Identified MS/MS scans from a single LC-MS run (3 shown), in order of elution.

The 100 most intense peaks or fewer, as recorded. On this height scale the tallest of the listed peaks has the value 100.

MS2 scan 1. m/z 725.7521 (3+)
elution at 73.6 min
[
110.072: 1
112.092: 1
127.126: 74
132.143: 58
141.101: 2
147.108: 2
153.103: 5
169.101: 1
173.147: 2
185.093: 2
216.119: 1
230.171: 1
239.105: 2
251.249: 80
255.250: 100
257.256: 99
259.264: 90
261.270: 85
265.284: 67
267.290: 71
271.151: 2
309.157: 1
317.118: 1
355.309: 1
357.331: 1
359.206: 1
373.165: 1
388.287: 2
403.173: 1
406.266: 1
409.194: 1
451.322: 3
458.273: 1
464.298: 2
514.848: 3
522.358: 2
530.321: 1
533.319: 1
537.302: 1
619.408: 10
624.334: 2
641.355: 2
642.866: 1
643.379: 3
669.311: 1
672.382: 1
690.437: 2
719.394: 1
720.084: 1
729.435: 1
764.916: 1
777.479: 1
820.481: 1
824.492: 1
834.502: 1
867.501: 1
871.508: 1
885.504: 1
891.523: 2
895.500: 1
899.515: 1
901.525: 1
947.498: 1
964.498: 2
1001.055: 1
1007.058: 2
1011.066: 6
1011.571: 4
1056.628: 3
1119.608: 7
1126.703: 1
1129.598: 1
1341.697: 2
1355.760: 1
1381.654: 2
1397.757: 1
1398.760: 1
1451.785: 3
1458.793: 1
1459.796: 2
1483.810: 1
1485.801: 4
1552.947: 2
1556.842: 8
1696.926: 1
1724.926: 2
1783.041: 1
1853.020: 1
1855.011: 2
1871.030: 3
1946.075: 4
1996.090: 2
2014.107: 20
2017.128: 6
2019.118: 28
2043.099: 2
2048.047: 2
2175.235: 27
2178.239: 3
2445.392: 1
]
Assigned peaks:
mz,ion
127.126,reporter
132.143,reporter
406.266,b_1
451.322,y_1
522.358,y_2
537.302,b_2
619.408,y_3
624.334,b_3
642.866,b_6^2
690.437,y_4
720.084,p-NH3^3
777.479,y_5
834.502,y_6
885.504,y_12^2
891.523,y_7
1056.628,b_4
1119.608,y_9
1398.760,b_8
1485.801,b_9
1556.842,b_10
1696.926,a_12
1724.926,b_12
2175.235,p
Possible identities:
  [+304.2071]-TMSK[+304.2071]PMGGSAPAK[+304.2071] [90%]
Precursor error: -1.3 ppm; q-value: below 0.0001; Precursor neutral mass: 2174.234 Da; Order not fixed by the main ion series: P5-M6

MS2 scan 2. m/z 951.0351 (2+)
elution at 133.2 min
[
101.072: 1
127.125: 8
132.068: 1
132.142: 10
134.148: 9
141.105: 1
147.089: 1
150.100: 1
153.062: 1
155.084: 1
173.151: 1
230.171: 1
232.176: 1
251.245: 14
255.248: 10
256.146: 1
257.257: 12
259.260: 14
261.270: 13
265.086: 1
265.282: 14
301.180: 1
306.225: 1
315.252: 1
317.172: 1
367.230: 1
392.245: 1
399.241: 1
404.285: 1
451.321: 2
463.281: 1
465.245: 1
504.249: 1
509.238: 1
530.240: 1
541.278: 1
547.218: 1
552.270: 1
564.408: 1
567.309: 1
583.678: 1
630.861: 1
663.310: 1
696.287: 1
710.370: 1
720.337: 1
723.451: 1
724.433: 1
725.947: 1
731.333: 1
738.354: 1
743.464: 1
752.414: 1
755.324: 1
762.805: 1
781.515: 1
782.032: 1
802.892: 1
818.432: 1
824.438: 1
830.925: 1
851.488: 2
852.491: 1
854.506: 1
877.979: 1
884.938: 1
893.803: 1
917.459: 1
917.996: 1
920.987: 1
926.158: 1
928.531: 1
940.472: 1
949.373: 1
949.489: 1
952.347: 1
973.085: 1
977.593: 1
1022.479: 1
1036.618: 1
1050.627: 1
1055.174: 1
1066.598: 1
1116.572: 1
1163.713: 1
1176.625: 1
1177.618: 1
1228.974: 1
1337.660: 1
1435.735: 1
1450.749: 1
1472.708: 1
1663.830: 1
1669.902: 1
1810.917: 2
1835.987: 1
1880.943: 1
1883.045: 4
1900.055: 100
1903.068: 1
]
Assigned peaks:
mz,ion
101.072,imm. Q
127.125,reporter
132.142,reporter
134.148,reporter
451.321,y_1
465.245,b_1
552.270,b_2
564.408,y_2
710.370,a_3
720.337,b_3-H2O
724.433,y_3
738.354,b_3
1050.627,y_6
1163.713,y_7
1177.618,b_7
1337.660,b_8
1450.749,b_9
Possible identities:
  [+304.2071]-C[+57.0215]SWLVVQC[+57.0215]LK[+304.2071] [90%]
Precursor error: -0.2 ppm; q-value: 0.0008; Source protein: Farnesyl pyrophosphate synthase (Fdps, A0A9J7HAE3); Precursor neutral mass: 1900.056 Da; Order not fixed by the main ion series: V5-Q7

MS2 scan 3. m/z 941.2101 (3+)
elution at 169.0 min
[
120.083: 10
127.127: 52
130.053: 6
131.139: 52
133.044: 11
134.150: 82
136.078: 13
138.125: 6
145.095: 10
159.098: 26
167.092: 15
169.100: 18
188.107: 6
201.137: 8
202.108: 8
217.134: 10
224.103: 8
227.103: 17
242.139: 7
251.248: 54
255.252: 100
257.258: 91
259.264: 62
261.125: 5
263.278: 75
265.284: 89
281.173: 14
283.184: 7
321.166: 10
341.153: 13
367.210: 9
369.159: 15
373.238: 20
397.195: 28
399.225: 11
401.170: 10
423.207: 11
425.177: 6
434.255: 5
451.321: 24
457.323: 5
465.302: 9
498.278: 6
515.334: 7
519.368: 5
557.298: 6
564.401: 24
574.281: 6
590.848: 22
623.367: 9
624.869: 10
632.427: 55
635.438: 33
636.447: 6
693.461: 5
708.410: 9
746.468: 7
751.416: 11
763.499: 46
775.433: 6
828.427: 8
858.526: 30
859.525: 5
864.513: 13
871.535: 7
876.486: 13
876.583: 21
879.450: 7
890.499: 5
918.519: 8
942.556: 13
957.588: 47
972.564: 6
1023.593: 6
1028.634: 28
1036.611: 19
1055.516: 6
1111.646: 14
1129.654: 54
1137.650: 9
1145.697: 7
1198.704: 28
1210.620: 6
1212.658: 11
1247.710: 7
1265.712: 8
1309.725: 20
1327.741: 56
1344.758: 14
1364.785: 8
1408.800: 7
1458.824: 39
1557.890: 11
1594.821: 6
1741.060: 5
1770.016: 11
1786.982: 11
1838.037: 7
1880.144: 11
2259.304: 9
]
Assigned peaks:
mz,ion
120.083,imm. F
127.127,reporter
131.139,reporter
134.150,reporter
136.078,imm. Y
367.210,y_4-H2O^2
434.255,b_1
451.321,y_1
623.367,y_3
751.416,y_4
775.433,b_4
864.513,y_5
876.486,b_5
1137.650,y_19-NH3^2
1145.697,y_8
1212.658,b_9-H2O
Possible identities:
  [+304.2071]-EPPFTLPSGLAVYPAILQDGK[+304.2071] [90%]
Precursor error: +5.7 ppm; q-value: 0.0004; Source protein: Protein-associating with the carboxyl-terminal domain of ezrin (Scyl3, A0A8C2LWB9); Precursor neutral mass: 2820.608 Da; Order not fixed by the main ion series: P2-F4, L6-Y13, P14-I16, D19-G20
Probable second peptide in the scan: [+304.2071]-ITIPEVATSELVQTC[+57.0215]LQAIK[+304.2071]/3 at m/z 941.55, with y_2 564.401, b_3 632.427, y_3 635.438, y_4 763.499, b_5 858.526, y_5 876.583, b_7 1028.634, y_6 1036.611, y_9 1364.785

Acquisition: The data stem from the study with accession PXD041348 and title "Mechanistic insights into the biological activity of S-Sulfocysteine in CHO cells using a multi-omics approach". The sample was obtained from Cricetulus griseus. Protease: trypsin. Data were collected on timsTOF Pro.